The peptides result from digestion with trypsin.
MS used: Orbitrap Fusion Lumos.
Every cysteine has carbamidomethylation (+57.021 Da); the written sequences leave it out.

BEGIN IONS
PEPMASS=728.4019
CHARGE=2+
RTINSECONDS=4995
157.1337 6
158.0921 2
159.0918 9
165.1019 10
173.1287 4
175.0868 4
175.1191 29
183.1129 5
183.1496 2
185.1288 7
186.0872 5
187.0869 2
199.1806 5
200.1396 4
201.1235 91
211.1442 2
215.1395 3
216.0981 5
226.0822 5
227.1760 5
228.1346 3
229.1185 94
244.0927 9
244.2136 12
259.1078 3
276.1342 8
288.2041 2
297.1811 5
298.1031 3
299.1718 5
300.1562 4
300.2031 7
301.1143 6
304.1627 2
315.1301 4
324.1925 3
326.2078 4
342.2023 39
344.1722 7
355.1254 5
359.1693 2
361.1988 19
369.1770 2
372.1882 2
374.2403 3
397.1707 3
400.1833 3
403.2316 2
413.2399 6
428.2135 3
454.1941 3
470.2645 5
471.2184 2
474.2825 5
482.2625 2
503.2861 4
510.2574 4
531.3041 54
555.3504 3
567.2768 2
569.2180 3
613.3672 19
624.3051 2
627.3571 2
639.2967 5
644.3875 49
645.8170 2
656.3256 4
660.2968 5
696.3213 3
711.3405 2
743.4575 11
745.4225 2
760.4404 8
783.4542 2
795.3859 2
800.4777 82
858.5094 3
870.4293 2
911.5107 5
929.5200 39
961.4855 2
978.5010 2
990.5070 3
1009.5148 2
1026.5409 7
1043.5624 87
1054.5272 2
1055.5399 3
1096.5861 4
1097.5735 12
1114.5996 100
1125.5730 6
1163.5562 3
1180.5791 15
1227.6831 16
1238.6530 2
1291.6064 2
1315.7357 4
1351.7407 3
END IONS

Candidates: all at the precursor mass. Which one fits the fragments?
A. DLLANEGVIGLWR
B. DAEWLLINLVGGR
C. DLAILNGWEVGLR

Candidate A, DLLANEGVIGLWR.

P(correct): 0.99
Peak labels: 157.13: internal LA-CO; 158.09: y1-NH3; 159.09: Imm-W; 175.12: y1; 185.13: internal LA; 186.09: internal AN; 199.18: internal LL-CO; 201.12: a2; 216.10: internal NE-CO; 226.08: internal NE-H2O; 227.18: internal LL; 229.12: b2; 244.09: internal NE; 299.17: internal LAN; 301.11: internal NEG; 315.13: internal ANE; 324.19: b3-H2O; 342.20: b3; 344.17: y2-NH3; 361.20: y2; 400.18: internal NEGV; 413.24: b4; 428.21: internal LANE; 474.28: y3; 510.26: b5-NH3; 531.30: y4; 627.36: y5-NH3; 639.30: b6-NH3; 644.39: y5; 656.33: b6; 696.32: b7-NH3; 743.46: y6; 783.45: y7-NH3; 795.39: b8-NH3; 800.48: y7; 911.51: y8-H2O; 929.52: y8; 1026.54: y9-NH3; 1043.56: y9; 1096.59: y10-H2O; 1097.57: y10-NH3; 1114.60: y10; 1227.68: y11